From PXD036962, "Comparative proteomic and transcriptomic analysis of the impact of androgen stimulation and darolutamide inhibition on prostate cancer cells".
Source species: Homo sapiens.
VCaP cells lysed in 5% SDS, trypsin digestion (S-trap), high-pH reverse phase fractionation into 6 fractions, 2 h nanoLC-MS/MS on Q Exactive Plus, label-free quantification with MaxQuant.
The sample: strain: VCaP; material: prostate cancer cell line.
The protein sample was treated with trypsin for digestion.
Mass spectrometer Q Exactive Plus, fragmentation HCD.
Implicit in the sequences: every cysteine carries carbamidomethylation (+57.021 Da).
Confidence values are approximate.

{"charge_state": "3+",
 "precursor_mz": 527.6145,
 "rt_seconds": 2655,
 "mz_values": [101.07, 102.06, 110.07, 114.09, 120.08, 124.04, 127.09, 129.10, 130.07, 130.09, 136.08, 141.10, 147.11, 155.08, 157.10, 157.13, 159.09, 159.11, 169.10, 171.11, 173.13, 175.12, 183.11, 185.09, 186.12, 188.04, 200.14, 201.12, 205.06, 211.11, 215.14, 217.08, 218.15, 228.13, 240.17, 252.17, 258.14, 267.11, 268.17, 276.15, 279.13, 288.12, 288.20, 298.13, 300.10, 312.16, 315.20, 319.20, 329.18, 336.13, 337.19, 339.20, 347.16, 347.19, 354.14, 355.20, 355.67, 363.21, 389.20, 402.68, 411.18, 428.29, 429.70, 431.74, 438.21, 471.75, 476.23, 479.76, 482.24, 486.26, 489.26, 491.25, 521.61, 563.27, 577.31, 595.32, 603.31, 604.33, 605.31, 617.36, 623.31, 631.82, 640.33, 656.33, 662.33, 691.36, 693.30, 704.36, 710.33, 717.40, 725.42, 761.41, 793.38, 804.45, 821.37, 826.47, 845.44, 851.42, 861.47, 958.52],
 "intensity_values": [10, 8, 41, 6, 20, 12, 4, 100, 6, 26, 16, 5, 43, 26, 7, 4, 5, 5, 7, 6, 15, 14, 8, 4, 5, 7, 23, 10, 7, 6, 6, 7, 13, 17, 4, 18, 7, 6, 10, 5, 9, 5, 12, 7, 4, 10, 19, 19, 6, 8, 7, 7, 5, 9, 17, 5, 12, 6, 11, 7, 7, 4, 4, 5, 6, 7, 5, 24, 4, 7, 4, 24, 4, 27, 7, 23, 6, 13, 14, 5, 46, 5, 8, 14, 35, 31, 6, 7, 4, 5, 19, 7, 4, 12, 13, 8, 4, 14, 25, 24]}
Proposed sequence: (+27.99)-IKSEHPGLSIGDTAK
Chance of being right: 0.90
Other contenders: none close
Monoisotopic mass: 1579.8206 Da; Error: +0.7 ppm; Bonds covered: 11 of 14; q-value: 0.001; Species: Homo sapiens
Ions assigned: 102.06 is imm(E), 110.07 is imm(H), 114.09 is a(1), 129.10 is y(1)-H2O, 130.09 is y(1)-NH3, 147.11 is y(1), 200.14 is y(2)-H2O, 201.12 is y(2)-NH3, 218.15 is y(2), 252.17 is b(2)-H2O, 258.14 is int(GLS), 268.17 is int(PGL), 288.12 is int(DTA), 312.16 is b(5)(2+), 319.20 is y(3), 336.13 is int(SEH-H2O), 339.20 is b(3)-H2O, 354.14 is int(SEH), 355.20 is int(PGLS), 389.20 is b(7)(2+), 479.76 is y(10)(2+), 482.24 is int(KSEH), 486.26 is b(4), 489.26 is b(9)(2+), 491.25 is y(5), 521.61 is precursor-H2O(3+), 595.32 is a(5), 604.33 is y(6), 605.31 is b(5)-H2O, 623.31 is b(5), 631.82 is b(12)(2+), 656.33 is y(13)(2+), 691.36 is y(7), 861.47 is y(9), 958.52 is y(10)